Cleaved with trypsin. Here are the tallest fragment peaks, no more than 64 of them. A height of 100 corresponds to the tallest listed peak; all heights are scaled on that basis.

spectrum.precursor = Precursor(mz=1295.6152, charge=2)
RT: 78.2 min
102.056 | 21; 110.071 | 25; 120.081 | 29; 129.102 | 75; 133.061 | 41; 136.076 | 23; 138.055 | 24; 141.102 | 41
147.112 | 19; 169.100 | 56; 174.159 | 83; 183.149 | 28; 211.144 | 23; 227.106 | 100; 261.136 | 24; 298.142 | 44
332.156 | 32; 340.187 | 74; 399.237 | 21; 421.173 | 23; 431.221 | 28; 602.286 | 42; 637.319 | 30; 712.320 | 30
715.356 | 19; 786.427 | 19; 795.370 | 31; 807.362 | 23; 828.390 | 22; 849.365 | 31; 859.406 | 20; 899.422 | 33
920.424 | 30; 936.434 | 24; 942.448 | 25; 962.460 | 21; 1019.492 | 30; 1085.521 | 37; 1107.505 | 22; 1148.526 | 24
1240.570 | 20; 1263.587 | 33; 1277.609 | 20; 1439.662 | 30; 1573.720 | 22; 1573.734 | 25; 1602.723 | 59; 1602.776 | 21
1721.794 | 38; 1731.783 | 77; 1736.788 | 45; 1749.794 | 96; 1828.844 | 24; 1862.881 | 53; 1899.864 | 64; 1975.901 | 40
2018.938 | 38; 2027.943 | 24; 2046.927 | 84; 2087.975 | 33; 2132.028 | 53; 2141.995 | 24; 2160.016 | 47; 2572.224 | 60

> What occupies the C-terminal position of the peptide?
Asparagine [N].

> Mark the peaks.
133.06 [y1], 332.16 [y4], 431.22 [y5], 169.10 [b2], 298.14 [b3], 637.32 [b6], 899.42 [b8], 1240.57 [b11], 795.37 [b14^2], 1736.79 [b15], 1899.86 [b16], 2046.93 [b17], 2160.02 [b18], 2142.00 [b18-18], 141.10 [a2], 2018.94 [a17], 2132.03 [a18], 340.19 [internal EPL], 602.29 [internal PLEFD], 102.06 [E immonium], 110.07 [H immonium], 120.08 [F immonium], 136.08 [Y immonium]

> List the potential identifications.
APEPLEFDINNPDHFYFIVAGAN (99%)

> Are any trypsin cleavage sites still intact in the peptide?
Missed cleavages: none.